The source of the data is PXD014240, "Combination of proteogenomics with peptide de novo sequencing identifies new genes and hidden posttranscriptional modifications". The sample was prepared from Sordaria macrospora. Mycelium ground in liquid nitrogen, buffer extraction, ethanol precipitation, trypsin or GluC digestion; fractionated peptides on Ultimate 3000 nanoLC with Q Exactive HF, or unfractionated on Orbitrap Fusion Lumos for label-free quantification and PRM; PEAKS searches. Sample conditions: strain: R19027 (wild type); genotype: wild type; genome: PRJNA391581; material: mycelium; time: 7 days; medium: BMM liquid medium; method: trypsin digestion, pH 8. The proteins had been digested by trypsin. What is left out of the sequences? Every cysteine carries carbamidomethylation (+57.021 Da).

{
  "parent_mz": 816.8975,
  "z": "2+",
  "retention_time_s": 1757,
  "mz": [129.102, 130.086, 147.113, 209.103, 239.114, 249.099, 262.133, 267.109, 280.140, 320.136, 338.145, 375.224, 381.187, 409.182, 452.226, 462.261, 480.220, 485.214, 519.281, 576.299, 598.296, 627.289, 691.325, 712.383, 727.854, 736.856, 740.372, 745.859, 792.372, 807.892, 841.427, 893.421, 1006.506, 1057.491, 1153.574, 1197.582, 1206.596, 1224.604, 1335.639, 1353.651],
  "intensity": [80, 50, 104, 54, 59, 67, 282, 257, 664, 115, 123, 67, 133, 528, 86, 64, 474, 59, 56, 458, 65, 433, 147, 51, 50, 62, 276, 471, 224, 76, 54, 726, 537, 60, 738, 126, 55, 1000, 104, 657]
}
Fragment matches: 147.113 [y1], 375.224 [y3], 519.281 [y5], 576.299 [y6], 691.325 [y7], 792.372 [y8], 893.421 [y9], 1006.506 [y10], 1153.574 [y11], 1224.604 [y12], 1353.651 [y13], 745.859 [y14++], 280.140 [b3], 409.182 [b4], 480.220 [b5], 627.289 [b6], 740.372 [b7], 841.427 [b8], 1057.491 [b10], 129.102 [y1-H2O], 130.086 [y1-NH3], 1206.596 [y12-H2O], 1335.639 [y13-H2O], 736.856 [y14-H2O++], 381.187 [a4], 452.226 [a5], 807.892 [p-H2O++], 209.103 [internal AH], 239.114 [internal HE-CO], 249.099 [internal HE-H2O], 267.109 [internal HE], 320.136 [internal AHE-H2O], 338.145 [internal AHE], 485.214 [internal HEAF]
Match: AAHEAFITTDGGSLDK, probability 99%
Modified residues: none | Molecular formula: C70H109N19O26 | Intensity explained: 93% | Backbone bonds with an ion: 12 of 15 | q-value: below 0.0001